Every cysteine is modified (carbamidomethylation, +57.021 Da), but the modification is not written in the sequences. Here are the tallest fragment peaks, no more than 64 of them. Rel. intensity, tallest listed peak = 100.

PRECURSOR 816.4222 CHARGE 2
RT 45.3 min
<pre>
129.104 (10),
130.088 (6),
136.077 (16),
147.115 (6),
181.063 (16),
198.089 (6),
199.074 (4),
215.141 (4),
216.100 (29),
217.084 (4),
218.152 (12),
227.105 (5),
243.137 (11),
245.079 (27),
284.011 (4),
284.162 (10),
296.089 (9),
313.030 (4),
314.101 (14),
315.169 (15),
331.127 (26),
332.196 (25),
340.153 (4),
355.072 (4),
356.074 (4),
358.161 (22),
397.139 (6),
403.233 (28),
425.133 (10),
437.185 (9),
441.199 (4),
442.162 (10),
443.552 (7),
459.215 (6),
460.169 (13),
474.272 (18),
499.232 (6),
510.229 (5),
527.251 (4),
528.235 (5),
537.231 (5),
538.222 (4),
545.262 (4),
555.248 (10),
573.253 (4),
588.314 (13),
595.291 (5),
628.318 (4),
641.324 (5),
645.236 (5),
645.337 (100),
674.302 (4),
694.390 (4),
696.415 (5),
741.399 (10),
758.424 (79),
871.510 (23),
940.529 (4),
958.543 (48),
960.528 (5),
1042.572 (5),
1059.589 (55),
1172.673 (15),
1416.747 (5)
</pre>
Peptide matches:
  SQDELTSILGNAANAK | very strong, 99%
Modified residues: none
Molecular formula: C67H114N20O27
Cleavages seen: 14 of 15
Protein match: DNA repair endonuclease XPF (ERCC4, Q92889)
Protein positions: 880-895
Observed mass: 1630.830 Da
Order not shown by the fragments: S1-Q2
Peaks accounted for: {"y1+": 147.115, "y2+": 218.152, "y3+": 332.196, "y4+": 403.233, "y5+": 474.272, "y6+": 588.314, "y7+": 645.337, "y8+": 758.424, "y9+": 871.510, "y10+": 958.543, "y11+": 1059.589, "y12+": 1172.673, "y14+": 1416.747, "b2+": 216.100, "b3+": 331.127, "b4+": 460.169, "b5+": 573.253, "b6+": 674.302, "y1-H2O+": 129.104, "y1-NH3+": 130.088, "y3-NH3+": 315.169, "y7-NH3+": 628.318, "y8-NH3+": 741.399, "y10-H2O+": 940.529, "y11-NH3+": 1042.572, "b2-H2O+": 198.089, "b2-NH3+": 199.074, "b3-NH3+": 314.101, "b4-H2O+": 442.162, "b5-H2O+": 555.248, "a5+": 545.262, "int(LT)": 215.141, "int(DE-CO)": 217.084, "int(EL)": 243.137, "int(DE)": 245.079, "int(DEL-H2O)": 340.153, "int(DEL)": 358.161, "int(DELT)": 459.215}

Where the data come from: Origin (species): Homo sapiens. Fragmentation: HCD.